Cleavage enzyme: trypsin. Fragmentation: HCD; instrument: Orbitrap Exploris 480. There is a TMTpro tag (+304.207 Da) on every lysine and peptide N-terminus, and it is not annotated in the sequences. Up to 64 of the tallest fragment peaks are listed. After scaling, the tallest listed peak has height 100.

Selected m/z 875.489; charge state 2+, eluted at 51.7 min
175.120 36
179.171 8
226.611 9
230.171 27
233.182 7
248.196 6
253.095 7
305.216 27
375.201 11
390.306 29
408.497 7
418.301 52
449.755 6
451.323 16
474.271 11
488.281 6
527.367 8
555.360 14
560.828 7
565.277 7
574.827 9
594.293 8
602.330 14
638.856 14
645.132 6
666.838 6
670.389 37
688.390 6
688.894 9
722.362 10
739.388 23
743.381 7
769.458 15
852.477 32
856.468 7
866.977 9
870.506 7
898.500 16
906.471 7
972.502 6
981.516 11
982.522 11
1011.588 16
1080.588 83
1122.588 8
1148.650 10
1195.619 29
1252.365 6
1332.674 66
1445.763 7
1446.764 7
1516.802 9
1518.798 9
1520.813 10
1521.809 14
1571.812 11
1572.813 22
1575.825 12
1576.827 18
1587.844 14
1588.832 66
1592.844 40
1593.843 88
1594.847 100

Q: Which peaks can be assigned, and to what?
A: 1080.588 (y9); 1332.674 (y11); 418.301 (b1); 670.389 (b3); 175.120 (y1); 852.477 (y7); 390.306 (a1); 1195.619 (y10); 305.216 (cleaved tag); 739.388 (y6); 898.500 (b5); 1011.588 (b6); 769.458 (b4); 638.856 (b8++); 555.360 (b2); 602.330 (y5); 474.271 (y4); 982.522 (y8 iso1); 981.516 (y8); 375.201 (y3); 1148.650 (b7); 722.362 (y6-NH3); 688.894 (b9++ iso1); 574.827 (b7++); 866.977 (precursor-NH3++); 527.367 (a2); 253.095 (internal-HD); 870.506 (a5); 688.390 (b9++); 666.838 (y11++)

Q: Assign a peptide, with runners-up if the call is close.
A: LHDVELHQVAER
Confidence: 0.99

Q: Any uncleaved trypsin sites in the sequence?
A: Count: 0.

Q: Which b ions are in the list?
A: b1, b2, b3, b4, b5, b6, b7, b8 and b9.

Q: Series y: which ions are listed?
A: y1, y3, y4, y5, y6, y7, y8, y9, y10 and y11.